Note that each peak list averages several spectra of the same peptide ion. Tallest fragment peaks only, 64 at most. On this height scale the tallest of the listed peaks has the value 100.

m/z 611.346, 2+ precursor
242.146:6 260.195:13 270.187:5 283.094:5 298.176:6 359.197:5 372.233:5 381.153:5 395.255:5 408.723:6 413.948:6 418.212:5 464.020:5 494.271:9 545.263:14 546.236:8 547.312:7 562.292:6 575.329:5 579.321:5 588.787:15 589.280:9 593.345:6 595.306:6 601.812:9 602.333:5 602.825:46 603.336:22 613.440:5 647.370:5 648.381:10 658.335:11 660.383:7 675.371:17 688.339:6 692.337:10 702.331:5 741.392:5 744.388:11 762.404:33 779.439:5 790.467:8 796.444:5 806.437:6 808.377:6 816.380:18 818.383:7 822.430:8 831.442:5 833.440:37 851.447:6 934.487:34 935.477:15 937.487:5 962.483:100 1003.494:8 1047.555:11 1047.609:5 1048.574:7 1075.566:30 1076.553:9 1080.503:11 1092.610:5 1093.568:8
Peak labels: y2 +LK at 260.195; y6 at 660.383; b2 +RI at 270.187; b4 +EY at 562.292; b5 +I at 675.371; b6 +S at 762.404; b7 +A at 833.440; b8 +E at 962.483; b9 +L at 1075.566; y8-H2O at 934.487; y8-NH3 at 935.477; y9-H2O at 1047.555; b4-NH3 at 545.263; b6-H2O at 744.388; a5 at 647.370; prec-H2O++ at 602.333; prec-NH3++ at 602.825; prec-NH3++ iso1 at 603.336; y9-H2O iso1 at 1048.574; b9 iso1 at 1076.553
Leading candidate: RIEYISAELK
Probability correct: 0.99
Calculated mass: 1220.6765 Da; Share of listed intensity explained: 58%; Residues the ladder does not order: R1-I2, E3-Y4

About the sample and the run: The sample analysed here came from Zea mays. Fragmentation was done with CID.